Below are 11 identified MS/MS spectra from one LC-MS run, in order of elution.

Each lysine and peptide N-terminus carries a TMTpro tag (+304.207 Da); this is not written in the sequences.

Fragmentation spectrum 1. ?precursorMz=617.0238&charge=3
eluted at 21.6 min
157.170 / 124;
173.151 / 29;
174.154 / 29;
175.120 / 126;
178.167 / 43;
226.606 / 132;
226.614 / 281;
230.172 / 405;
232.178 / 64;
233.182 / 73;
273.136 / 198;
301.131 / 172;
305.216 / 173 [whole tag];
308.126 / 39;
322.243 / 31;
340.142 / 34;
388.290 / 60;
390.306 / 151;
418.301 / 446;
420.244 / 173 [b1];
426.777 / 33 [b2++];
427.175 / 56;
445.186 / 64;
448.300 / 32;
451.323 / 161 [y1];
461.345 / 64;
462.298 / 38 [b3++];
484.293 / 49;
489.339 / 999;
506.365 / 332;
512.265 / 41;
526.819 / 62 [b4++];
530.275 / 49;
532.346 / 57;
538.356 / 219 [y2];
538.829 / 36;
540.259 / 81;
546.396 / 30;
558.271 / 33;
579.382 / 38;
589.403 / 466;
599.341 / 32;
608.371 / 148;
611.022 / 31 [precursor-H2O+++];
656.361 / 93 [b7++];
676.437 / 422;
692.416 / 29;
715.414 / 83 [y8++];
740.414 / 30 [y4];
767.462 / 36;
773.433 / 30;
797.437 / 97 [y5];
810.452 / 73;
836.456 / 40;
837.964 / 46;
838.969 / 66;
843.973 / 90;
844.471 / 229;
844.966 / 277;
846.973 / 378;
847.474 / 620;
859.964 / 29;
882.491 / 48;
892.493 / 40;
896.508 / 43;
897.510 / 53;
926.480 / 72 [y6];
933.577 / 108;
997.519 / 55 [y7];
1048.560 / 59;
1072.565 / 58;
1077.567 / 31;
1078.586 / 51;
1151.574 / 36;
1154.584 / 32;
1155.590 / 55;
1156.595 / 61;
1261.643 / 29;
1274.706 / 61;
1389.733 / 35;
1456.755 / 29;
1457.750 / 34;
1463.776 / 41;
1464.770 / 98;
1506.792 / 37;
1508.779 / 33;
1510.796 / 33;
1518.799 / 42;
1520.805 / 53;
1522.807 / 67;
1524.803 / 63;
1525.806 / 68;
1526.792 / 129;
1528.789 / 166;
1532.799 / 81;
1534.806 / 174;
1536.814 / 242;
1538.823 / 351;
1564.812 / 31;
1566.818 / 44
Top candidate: DKAEGSDSK (90%)

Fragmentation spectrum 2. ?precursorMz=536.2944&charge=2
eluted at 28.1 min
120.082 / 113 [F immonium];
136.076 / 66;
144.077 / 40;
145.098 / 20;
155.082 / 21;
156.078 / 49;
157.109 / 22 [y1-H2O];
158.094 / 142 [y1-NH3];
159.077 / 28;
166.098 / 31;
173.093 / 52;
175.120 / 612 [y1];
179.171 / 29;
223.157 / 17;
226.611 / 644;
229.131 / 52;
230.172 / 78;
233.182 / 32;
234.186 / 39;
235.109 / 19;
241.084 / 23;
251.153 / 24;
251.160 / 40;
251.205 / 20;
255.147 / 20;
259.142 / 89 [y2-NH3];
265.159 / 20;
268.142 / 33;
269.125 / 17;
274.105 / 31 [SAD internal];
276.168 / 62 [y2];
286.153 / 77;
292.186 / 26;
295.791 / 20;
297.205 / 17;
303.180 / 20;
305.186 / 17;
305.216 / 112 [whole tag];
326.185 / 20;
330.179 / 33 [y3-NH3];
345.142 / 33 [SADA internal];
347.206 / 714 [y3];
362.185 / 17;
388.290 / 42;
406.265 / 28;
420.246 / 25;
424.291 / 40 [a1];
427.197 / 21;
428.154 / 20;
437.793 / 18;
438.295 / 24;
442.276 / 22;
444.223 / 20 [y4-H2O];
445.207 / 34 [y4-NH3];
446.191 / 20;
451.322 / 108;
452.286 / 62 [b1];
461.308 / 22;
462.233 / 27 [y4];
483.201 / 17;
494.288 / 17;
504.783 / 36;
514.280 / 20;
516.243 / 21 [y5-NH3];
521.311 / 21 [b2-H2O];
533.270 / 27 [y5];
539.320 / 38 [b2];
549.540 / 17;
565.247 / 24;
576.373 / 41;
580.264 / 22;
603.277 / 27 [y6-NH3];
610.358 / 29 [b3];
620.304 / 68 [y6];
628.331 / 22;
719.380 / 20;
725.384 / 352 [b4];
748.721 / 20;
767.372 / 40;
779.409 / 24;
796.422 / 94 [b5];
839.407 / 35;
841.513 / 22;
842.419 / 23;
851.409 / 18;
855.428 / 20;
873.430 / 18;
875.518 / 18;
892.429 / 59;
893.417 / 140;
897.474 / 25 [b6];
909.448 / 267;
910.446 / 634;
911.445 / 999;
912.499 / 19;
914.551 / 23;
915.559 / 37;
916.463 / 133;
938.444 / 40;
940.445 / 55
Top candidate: FSADATR (99%)

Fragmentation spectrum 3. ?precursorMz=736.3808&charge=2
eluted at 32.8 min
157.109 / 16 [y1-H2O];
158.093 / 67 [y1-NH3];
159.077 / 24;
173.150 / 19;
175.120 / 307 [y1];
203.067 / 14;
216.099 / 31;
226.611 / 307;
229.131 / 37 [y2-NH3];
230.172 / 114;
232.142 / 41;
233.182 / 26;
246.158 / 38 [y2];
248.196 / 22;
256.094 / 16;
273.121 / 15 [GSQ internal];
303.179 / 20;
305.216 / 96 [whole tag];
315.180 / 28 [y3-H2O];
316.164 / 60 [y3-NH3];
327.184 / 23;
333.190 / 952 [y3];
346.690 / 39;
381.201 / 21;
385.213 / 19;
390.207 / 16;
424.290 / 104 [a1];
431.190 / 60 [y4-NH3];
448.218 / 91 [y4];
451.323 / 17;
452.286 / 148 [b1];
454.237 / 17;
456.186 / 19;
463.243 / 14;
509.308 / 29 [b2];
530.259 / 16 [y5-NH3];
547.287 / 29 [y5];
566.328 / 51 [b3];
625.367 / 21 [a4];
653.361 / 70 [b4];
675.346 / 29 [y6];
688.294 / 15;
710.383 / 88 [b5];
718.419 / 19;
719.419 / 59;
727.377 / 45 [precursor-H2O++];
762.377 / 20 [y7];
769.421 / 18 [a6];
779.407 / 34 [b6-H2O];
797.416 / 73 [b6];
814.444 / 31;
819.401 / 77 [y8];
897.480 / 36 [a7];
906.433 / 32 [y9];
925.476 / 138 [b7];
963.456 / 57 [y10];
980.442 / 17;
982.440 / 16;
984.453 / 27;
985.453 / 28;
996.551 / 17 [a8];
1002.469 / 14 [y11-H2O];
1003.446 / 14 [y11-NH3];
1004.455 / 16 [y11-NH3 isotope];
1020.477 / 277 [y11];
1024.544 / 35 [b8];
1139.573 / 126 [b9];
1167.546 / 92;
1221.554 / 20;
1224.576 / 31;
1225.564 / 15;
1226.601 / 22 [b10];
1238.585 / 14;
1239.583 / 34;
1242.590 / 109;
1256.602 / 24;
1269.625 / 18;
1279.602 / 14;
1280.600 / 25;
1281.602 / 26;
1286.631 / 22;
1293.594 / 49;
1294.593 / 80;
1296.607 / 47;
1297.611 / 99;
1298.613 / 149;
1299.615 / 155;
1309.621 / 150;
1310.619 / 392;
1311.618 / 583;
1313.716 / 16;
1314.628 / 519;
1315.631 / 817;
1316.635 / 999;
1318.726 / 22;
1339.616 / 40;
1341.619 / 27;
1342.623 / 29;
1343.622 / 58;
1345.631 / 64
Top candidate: FGGSGSQVDSAR (99%)

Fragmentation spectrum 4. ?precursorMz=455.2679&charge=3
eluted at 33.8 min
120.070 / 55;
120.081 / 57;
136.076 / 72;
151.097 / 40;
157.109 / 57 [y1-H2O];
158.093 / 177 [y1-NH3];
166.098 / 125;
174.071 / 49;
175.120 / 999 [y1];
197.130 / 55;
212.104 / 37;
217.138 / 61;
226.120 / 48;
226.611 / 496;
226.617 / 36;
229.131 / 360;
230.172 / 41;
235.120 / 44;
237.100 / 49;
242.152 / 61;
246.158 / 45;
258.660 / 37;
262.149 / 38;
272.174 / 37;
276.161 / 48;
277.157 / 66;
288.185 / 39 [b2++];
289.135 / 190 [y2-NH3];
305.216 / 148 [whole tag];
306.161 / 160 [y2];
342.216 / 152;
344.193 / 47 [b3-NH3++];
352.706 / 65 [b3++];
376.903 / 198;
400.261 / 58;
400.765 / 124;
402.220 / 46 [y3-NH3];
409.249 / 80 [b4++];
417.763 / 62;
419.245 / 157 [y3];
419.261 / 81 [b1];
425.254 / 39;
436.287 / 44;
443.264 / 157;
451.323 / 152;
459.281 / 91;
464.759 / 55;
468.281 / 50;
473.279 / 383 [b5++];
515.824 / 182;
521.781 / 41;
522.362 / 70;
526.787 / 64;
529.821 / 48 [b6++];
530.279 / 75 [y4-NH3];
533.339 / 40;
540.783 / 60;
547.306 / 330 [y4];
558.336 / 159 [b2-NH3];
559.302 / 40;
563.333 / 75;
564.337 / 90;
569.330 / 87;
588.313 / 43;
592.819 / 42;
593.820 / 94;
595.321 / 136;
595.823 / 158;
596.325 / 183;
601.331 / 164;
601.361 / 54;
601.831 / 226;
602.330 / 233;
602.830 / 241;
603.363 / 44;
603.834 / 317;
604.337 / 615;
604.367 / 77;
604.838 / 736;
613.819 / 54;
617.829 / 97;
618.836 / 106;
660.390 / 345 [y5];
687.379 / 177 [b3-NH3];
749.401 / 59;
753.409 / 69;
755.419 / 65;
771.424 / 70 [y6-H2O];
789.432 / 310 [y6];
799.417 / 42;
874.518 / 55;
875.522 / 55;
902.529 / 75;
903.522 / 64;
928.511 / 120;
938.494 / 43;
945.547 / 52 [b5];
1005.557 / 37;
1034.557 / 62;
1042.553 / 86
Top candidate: NRELQIMR (99%)

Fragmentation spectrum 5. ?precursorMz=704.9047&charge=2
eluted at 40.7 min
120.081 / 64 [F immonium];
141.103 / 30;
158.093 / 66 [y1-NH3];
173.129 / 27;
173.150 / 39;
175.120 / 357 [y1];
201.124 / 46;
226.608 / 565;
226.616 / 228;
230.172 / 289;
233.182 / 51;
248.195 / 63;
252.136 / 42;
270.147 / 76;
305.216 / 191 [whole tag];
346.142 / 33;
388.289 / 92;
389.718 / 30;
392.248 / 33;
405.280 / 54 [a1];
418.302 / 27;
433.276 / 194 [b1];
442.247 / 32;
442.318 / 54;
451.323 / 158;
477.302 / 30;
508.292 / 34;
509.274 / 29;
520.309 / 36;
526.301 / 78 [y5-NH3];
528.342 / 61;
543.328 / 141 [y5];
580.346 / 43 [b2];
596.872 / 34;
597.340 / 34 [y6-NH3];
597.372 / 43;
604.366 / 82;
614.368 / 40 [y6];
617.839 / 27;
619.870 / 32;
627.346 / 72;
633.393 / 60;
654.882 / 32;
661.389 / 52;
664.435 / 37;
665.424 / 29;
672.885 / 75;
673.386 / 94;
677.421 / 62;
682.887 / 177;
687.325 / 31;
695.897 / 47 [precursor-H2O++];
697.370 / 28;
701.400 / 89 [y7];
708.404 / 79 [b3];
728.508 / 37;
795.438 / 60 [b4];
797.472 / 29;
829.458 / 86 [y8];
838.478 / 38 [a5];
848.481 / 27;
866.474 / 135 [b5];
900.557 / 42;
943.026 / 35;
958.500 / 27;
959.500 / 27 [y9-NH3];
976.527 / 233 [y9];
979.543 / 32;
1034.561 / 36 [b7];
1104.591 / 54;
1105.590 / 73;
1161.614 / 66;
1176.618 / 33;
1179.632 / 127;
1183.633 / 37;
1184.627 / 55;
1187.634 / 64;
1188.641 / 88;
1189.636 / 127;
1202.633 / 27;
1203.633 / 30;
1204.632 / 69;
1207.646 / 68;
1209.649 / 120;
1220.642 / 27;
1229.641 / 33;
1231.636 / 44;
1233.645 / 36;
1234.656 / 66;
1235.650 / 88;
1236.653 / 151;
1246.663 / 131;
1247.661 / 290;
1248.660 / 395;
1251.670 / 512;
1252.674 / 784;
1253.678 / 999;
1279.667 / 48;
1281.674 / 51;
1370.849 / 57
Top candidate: QFQSAPATVR (99%)

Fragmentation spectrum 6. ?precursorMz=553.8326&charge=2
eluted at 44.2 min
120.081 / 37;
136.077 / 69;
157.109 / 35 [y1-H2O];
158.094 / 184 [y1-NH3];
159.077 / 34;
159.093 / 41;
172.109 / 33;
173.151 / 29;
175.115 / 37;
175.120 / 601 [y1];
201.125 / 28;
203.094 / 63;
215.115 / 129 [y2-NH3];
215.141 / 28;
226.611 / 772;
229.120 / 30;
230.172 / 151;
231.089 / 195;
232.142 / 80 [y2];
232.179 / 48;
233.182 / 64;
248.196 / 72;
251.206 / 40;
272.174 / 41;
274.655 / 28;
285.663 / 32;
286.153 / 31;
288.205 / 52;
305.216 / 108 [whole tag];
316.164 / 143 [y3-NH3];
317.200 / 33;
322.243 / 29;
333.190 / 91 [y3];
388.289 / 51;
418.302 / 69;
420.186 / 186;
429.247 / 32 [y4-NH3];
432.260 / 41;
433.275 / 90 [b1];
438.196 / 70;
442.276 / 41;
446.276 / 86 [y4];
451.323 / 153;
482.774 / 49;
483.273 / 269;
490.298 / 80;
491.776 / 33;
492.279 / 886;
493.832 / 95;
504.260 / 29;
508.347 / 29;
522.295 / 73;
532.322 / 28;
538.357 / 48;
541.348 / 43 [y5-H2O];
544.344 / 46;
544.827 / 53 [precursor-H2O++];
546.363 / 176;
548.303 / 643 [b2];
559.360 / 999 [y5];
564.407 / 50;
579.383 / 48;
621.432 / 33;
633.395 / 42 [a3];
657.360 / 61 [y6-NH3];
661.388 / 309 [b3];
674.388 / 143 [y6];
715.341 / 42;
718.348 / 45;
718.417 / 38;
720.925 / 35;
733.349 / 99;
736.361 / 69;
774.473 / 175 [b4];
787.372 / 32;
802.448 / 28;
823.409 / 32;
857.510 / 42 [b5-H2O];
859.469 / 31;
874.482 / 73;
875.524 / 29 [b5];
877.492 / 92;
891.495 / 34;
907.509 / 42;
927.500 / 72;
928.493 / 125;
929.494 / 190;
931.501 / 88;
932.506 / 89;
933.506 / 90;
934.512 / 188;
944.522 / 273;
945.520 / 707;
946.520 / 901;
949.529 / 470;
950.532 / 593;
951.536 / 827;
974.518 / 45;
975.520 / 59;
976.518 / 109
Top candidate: QDILTGR (99%)

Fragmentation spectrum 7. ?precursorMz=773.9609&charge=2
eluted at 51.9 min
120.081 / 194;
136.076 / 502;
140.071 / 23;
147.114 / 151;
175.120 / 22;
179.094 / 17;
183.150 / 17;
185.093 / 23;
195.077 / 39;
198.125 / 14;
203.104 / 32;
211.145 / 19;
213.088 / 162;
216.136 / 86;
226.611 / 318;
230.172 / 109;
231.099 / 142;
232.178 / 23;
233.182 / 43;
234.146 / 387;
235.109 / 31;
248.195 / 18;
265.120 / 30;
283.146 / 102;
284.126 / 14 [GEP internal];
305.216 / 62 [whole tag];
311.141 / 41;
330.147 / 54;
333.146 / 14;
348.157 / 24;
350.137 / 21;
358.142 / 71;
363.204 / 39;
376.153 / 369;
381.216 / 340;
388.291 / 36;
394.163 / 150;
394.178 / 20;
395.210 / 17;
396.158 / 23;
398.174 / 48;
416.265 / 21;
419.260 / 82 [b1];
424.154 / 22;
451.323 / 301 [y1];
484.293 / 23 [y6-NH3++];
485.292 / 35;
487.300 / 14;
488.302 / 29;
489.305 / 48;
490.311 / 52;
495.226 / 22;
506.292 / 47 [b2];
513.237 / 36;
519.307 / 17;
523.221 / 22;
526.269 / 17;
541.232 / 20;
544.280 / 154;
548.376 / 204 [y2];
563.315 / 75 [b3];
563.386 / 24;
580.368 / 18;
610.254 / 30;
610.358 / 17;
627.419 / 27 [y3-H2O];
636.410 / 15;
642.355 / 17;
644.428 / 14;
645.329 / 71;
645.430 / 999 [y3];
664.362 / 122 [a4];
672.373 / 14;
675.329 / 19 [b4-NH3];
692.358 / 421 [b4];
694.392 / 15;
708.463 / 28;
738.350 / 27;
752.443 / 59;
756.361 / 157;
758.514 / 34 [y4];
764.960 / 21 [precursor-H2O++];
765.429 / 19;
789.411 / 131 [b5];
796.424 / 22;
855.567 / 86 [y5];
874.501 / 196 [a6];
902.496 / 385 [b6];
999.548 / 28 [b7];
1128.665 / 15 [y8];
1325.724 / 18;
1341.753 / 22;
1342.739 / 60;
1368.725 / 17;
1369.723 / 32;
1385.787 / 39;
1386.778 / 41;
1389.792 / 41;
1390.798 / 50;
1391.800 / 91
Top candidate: NSGEPLPPK (99%)

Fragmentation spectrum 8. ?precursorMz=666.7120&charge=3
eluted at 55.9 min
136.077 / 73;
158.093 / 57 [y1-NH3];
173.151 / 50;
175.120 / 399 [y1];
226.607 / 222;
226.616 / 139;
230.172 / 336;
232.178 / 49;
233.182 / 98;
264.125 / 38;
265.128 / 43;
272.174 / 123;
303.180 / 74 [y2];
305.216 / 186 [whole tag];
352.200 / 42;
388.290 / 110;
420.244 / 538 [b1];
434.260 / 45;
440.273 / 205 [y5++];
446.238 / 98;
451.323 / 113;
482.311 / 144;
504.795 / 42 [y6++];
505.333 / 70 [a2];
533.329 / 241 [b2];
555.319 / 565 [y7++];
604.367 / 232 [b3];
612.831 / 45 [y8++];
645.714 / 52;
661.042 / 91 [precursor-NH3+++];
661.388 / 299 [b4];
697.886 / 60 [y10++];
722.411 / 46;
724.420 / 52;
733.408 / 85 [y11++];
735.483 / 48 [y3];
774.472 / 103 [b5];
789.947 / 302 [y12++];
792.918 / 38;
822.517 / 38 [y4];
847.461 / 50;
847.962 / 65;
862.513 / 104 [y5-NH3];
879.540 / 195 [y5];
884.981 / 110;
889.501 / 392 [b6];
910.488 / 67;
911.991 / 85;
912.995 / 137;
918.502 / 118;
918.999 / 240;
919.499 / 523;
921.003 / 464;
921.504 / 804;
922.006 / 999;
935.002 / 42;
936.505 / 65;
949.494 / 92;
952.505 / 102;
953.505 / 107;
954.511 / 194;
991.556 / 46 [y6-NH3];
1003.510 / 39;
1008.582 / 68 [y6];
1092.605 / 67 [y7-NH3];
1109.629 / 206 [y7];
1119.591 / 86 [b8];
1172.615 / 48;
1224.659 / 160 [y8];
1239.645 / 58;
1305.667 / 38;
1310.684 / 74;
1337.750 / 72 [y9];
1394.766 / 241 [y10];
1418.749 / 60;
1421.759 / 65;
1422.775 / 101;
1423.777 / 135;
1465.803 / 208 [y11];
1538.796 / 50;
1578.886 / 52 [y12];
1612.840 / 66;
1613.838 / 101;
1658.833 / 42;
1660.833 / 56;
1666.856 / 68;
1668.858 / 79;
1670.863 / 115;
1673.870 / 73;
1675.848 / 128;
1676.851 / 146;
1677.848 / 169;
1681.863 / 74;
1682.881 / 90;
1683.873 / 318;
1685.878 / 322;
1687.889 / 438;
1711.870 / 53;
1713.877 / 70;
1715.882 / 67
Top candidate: DIAGLDTEGSKQR (99%)

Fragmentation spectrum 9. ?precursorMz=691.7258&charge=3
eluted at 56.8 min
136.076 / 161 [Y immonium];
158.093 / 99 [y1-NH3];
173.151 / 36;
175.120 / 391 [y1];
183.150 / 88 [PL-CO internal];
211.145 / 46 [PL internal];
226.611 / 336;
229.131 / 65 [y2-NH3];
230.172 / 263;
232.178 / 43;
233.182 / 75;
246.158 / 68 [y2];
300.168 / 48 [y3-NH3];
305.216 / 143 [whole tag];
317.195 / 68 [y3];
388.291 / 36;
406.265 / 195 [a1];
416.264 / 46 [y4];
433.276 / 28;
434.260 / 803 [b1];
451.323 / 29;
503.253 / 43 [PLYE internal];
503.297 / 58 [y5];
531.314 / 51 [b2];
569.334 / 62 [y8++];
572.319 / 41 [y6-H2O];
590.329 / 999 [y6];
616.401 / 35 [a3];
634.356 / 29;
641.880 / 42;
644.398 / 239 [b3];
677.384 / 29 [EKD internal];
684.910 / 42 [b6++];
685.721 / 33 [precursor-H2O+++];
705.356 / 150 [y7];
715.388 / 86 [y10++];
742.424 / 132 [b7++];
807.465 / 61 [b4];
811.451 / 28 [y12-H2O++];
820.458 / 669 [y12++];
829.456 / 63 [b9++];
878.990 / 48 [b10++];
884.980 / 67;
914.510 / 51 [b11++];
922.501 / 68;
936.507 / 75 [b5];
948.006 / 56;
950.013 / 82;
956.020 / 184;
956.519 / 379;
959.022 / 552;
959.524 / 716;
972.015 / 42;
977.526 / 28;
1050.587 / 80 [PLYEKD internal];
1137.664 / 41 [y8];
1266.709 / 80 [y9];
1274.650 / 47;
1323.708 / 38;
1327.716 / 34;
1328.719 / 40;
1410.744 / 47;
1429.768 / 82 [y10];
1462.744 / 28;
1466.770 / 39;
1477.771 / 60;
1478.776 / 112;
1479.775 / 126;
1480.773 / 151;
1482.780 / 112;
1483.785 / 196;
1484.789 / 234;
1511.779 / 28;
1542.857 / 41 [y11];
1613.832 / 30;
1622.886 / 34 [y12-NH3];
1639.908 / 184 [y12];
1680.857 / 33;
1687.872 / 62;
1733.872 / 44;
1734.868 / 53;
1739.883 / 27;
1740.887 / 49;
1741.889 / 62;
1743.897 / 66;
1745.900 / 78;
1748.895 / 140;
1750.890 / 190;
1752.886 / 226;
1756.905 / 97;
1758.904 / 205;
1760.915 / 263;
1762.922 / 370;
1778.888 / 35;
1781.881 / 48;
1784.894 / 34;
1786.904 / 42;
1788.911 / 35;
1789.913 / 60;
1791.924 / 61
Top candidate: EPLYEKDSSVAAR (99%)

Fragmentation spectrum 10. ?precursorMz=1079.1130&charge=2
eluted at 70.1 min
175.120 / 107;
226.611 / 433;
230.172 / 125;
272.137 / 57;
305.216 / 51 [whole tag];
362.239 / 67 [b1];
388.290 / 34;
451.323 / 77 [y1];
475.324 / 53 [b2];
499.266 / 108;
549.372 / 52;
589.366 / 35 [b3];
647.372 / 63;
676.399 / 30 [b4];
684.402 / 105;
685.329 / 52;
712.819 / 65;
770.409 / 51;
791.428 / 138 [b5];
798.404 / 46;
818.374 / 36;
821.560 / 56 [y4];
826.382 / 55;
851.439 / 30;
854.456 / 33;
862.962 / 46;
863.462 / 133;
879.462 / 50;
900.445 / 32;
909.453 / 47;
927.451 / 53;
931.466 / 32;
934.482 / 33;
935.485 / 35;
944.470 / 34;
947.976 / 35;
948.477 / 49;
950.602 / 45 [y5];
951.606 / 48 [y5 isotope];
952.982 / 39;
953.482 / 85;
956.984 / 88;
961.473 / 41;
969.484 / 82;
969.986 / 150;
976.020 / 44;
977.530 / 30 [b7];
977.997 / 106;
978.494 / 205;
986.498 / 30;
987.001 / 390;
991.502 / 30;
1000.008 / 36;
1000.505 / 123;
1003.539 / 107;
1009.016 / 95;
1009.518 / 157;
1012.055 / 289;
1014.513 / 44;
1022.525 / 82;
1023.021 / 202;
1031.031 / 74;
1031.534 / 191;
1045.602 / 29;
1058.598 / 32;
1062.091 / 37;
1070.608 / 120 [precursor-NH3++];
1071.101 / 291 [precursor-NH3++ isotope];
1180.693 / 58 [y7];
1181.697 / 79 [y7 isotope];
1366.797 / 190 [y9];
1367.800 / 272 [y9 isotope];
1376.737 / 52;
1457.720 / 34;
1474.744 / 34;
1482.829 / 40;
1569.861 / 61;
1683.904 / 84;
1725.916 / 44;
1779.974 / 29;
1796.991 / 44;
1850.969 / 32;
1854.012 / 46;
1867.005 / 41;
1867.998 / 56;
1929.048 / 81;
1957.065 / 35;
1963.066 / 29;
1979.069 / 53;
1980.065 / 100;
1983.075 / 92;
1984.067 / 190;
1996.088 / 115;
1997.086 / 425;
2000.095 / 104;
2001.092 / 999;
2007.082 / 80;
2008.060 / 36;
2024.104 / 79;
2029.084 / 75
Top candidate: GLNSDSVTEETLRK (90%)

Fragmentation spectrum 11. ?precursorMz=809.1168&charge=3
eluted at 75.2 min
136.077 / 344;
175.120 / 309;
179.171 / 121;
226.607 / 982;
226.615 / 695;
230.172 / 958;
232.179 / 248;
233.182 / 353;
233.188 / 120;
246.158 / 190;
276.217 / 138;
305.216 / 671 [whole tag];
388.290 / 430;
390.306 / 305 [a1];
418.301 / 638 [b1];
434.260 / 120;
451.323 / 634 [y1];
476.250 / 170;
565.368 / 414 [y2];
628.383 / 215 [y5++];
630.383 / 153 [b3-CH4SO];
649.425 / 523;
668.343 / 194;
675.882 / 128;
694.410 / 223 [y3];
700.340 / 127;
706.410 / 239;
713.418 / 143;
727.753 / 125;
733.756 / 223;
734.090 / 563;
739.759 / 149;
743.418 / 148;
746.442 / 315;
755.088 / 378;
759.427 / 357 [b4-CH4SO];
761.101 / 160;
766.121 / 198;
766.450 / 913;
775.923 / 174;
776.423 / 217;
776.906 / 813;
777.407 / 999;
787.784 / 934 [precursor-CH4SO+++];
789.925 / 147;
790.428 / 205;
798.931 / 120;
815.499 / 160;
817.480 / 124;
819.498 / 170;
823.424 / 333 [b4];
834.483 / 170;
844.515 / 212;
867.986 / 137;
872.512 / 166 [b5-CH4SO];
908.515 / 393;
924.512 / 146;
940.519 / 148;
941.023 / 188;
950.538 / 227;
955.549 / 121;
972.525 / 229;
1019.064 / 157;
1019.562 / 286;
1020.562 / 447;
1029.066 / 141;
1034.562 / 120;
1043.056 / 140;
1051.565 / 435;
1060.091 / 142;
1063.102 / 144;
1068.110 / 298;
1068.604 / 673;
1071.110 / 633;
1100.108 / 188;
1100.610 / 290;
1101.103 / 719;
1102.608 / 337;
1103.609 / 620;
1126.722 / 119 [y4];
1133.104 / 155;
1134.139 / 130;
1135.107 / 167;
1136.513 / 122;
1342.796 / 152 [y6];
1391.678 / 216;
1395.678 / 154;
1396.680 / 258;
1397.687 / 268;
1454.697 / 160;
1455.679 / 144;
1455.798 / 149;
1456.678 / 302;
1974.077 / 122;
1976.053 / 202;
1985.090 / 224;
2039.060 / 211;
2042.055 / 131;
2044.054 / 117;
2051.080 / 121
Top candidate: LM[Oxidation]EEIM[Oxidation]SEKENK (90%)

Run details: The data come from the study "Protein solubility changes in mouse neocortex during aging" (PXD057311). The sample analysed here came from Mus musculus. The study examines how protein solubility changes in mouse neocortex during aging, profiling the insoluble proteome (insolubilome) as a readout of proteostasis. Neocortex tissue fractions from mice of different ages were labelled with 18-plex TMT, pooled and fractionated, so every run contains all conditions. Sample details: run type: fraction series; material: neocortex; fraction: basic pH fraction 64. For digestion, trypsin was used. Instrument: Orbitrap Exploris 480 (fragmentation by HCD).